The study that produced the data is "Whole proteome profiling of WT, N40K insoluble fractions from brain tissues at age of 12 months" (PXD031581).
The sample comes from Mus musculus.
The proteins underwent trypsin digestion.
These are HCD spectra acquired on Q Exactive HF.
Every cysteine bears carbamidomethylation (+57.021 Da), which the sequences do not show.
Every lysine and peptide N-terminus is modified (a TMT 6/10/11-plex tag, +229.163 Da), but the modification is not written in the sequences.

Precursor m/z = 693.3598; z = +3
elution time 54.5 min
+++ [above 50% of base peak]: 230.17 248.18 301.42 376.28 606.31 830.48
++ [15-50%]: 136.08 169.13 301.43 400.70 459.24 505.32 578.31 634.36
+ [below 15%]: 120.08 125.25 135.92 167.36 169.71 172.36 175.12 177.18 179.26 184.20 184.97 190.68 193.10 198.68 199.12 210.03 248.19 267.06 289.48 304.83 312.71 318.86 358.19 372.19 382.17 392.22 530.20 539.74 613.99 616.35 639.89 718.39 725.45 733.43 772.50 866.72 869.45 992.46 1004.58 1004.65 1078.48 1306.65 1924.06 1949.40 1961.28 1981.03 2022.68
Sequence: DNFHGYDGIPVEEK, probability 99%
Mods: only the fixed ones | Formula: C88[13C]8H142N20[15N]2O29 | Taxon: Mus musculus | Precursor neutral mass: 2077.058 Da
Interpreted peaks:
- immonium F, 120.08
- immonium Y, 136.08
- whole tag, 230.17
- b4(2+), 372.19
- y1, 376.28
- b5(2+), 400.70
- b2, 459.24
- y2, 505.32
- b7(2+), 539.74
- a3, 578.31
- b3, 606.31
- y3-H2O, 616.35
- y3, 634.36
- y4, 733.43
- y5, 830.48
- b7, 1078.48